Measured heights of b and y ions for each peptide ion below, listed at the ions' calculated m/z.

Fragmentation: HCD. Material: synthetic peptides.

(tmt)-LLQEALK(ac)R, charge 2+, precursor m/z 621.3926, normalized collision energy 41
175.119; 100 "y1"
343.254; 79 "b1"
713.440; 70 "b4"
784.477; 61 "b5"
456.338; 44 "b2"
529.346; 42 "y4"
584.397; 39 "b3"
899.531; 37 "y7"
786.447; 20 "y6"
897.561; 20 "b6"
345.224; 13 "y2"
658.388; 11 "y5"
458.309; 7 "y3"

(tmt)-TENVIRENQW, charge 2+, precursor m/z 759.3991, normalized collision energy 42
574.303; 100 "b3"
673.372; 87 "b4"
460.260; 30 "b2"
786.456; 25 "b5"
331.218; 16 "b1"
1058.538; 14 "y8"
732.342; 8 "y5"
471.782; 7 "b6(2+)"
593.325; 7 "b8(2+)"
1187.580; 7 "y9"
845.426; 6 "y6"
944.495; 5 "y7"
205.097; 4 "y1"
657.354; 4 "b9(2+)"
536.303; 3 "b7(2+)"
1185.642; 2 "b8"
333.156; 1 "y2"

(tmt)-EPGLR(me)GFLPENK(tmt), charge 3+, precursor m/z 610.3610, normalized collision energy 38
359.213; 100 "b1"
716.414; 97 "y4"
735.935; 88 "y11(2+)"
358.711; 56 "y4(2+)"
490.319; 38 "y2"
626.371; 21 "b4"
619.361; 19 "y3"
376.276; 18 "y1"
829.498; 17 "y5"
670.382; 15 "b10(2+)"
398.748; 14 "b5(2+)"
557.335; 14 "b8(2+)"
513.287; 10 "b3"
500.793; 8 "b7(2+)"
1033.588; 8 "y7"
1113.662; 6 "b8"
415.253; 5 "y5(2+)"
427.258; 5 "b6(2+)"
602.356; 3 "y8(2+)"
658.898; 3 "y9(2+)"
976.567; 3 "y6"
456.266; 2 "b2"
605.861; 2 "b9(2+)"
1000.578; 2 "b7"
1339.757; 2 "b10"
687.409; 1 "y10(2+)"
1453.800; 1 "b11"

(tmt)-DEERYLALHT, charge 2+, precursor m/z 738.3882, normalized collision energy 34
257.124; 100 "y2"
678.859; 94 "b9(2+)"
553.788; 86 "b7(2+)"
610.330; 69 "b8(2+)"
345.197; 53 "b1"
1219.652; 36 "b8"
518.269; 29 "b6(2+)"
1106.568; 29 "b7"
474.240; 28 "b2"
603.282; 16 "b3"
1131.579; 13 "y9"
1002.537; 11 "y8"
461.727; 10 "b5(2+)"
759.383; 10 "b4"
1035.531; 10 "b6"
370.208; 8 "y3"
873.494; 8 "y7"
441.246; 7 "y4"
922.447; 4 "b5"
120.066; 2 "y1"
566.293; 2 "y9(2+)"

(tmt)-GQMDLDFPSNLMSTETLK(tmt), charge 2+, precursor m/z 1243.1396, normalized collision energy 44
889.429; 100 "b6"
661.318; 88 "b4"
376.276; 41 "y1"
415.250; 36 "b2"
1036.497; 21 "b7"
287.192; 20 "b1"
489.360; 16 "y2"
590.407; 15 "y3"
546.291; 14 "b3"
774.402; 12 "b5"
907.530; 10 "y6"
719.450; 6 "y4"
1334.625; 6 "b10"
1038.570; 5 "y7"
820.498; 4 "y5"
1151.654; 3 "y8"
1449.782; 3 "y11"

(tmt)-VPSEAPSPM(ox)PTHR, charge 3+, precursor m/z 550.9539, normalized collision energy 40
329.239; 100 "b1"
642.366; 92 "b4"
510.278; 85 "y4"
713.403; 46 "b5"
175.119; 28 "y1"
513.323; 21 "b3"
377.687; 16 "y6(2+)"
754.366; 14 "y6"
312.178; 7 "y2"
657.314; 7 "y5"
255.643; 5 "y4(2+)"
413.226; 5 "y3"
841.398; 4 "y7"
897.488; 4 "b7"
938.451; 4 "y8"
329.160; 3 "y5(2+)"
421.203; 3 "y7(2+)"
426.291; 3 "b2"
810.456; 1 "b6"